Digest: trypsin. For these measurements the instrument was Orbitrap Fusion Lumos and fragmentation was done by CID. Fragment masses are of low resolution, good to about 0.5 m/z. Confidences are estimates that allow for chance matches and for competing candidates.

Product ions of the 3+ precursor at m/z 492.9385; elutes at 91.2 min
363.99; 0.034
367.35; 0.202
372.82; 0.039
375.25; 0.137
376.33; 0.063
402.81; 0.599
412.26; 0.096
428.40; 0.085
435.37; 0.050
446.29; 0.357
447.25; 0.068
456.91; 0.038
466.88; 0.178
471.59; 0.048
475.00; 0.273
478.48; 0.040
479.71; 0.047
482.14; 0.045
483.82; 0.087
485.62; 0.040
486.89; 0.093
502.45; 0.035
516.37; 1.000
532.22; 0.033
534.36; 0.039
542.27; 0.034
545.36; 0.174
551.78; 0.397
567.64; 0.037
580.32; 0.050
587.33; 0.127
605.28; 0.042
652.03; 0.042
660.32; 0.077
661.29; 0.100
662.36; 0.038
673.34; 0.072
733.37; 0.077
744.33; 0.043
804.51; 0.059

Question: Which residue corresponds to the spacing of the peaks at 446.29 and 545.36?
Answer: Delta = 99.07; match: valine (V) (residue mass 99.07).

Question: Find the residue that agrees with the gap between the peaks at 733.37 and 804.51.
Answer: It works out to 71.14, which fits alanine (A) (residue mass 71.04).

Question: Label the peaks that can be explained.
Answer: 375.25: y3, 446.29: y4, 545.36: y5, 673.34: y6, 372.82: y7++, 733.37: b5, 367.35: b5++, 804.51: b6, 402.81: b6++, 466.88: b7++, 516.37: b8++, 551.78: b9++, 587.33: b10++, 652.03: b11++, 486.89: parent-H2O+++, 447.25: y4 13C

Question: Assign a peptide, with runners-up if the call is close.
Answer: (tmt)-STPFAAQVAAER
Confidence: confident